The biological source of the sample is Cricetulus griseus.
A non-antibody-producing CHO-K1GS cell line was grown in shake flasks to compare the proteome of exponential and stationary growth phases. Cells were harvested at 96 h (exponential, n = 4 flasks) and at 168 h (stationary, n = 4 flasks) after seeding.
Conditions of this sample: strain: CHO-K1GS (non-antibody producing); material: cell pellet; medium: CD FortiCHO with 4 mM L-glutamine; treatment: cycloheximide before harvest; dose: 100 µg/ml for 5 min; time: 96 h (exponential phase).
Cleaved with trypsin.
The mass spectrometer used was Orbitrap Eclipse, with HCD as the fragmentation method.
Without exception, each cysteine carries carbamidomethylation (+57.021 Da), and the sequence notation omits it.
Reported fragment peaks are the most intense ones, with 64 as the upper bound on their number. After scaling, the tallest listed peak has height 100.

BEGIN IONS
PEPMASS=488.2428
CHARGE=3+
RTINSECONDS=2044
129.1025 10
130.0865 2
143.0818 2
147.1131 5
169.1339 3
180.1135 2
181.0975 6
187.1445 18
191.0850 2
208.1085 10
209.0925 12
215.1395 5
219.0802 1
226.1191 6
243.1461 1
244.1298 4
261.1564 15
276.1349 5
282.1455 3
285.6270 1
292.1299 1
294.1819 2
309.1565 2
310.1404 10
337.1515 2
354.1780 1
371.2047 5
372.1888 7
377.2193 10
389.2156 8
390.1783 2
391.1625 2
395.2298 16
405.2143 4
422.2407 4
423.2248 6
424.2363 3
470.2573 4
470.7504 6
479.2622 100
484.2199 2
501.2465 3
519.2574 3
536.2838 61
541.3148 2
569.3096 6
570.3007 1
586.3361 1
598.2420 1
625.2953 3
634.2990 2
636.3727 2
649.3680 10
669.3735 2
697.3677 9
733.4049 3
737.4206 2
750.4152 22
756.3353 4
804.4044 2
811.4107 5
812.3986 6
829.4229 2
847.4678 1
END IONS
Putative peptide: NSHCVQTVGSVFK
Probability correct: 90%
Elemental formula: C62H99N19O20S; Calculated monoisotopic mass: 1461.7034 Da; Precursor mass error: +2.1 ppm; Matched intensity: 6%; Backbone bonds with an ion: 5 of 12; Protein: HEAT repeat-containing protein 1 (Heatr1, A0A8C2MP98); Protein's organism: Cricetulus griseus; Residues the ladder does not order: N1-V5, V8-V11
Marked peaks: 129.1025: y1-H2O+; 147.1131: y1+; 424.2363: y8-H2O++; 737.4206: y7+; 130.0865: y1-NH3+; 294.1819: y2+; 636.3727: y6+; 598.2420: b5+; 847.4678: y8-H2O+